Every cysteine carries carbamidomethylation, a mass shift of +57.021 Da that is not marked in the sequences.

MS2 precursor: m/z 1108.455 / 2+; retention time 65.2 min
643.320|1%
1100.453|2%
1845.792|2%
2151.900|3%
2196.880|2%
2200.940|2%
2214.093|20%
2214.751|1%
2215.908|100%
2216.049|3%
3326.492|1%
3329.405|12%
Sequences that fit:
- [-17.0265]-QGSDGCFM[+15.9949]QEGTLYHIDMK (prob. 55%)
Annotated peaks: 2215.908 (p) | 1845.792 (y(15)) | 643.320 (y(5))

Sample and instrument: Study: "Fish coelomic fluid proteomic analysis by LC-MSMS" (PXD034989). Digestion protease: trypsin. MS instrument: timsTOF Pro.